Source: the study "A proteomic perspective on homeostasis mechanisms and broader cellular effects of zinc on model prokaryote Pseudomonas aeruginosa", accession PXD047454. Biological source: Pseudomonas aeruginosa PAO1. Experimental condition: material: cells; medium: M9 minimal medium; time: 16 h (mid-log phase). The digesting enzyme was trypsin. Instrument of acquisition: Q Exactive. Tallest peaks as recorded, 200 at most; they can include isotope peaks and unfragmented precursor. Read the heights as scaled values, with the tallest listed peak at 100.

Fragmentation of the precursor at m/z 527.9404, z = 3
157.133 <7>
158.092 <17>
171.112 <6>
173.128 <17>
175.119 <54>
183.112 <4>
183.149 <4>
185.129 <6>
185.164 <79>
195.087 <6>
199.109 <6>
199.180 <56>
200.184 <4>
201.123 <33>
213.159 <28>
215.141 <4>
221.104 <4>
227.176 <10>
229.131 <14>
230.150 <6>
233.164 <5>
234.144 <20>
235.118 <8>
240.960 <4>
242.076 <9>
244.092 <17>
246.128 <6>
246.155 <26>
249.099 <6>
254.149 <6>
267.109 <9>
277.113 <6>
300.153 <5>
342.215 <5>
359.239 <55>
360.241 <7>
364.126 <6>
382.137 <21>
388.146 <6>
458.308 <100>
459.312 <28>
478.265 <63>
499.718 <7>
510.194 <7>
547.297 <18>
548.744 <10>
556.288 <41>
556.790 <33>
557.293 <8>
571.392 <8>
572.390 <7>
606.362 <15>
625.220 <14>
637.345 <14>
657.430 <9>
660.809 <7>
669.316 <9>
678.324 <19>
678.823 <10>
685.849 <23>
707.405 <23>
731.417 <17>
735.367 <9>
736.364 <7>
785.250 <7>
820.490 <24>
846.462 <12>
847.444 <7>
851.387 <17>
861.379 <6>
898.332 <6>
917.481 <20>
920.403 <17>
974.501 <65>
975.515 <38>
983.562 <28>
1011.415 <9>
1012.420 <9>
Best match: LIDEHGADC(cam)IVLAR (99%)
Error: +0.8 ppm
Bond coverage: 11 of 13
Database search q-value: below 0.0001
From protein: Formyltetrahydrofolate deformylase (purU1, Q9HW87)
Location: 157-170
Organism: Pseudomonas aeruginosa
Measured neutral mass: 1580.799 Da
Order not shown by the fragments: D3-E4
Fragment matches: 157.133 [int(LA-28)]; 158.092 [y1-17]; 175.119 [y1]; 185.129 [int(LA)]; 195.087 [int(HG)]; 199.180 [a2]; 200.184 [a2+i]; 227.176 [b2]; 229.131 [y2-17]; 244.092 [int(GAD)]; 246.155 [y2]; 249.099 [int(EH-18)]; 267.109 [int(EH)]; 342.215 [y3-17]; 359.239 [y3]; 360.241 [y3+i]; 364.126 [int(DEH-18)]; 382.137 [int(DEH)]; 458.308 [y4]; 459.312 [y4+i]; 556.288 [y10^2]; 556.790 [y10^2+i]; 557.293 [y10^2+2i]; 571.392 [y5]; 669.316 [y12-18^2]; 678.324 [y12^2]; 678.823 [y12^2+i]; 731.417 [y6]; 846.462 [y7]; 851.387 [b8]; 917.481 [y8]; 974.501 [y9]; 1011.415 [b9]; 1012.420 [b9+i]
Probably co-isolated: IVGSDQYLTKPFSK/3 at m/z 528.29, with 213.159 [b2]; 234.144 [y2]; 478.265 [y4]; 606.362 [y5]; 707.405 [y6]; 820.490 [y7]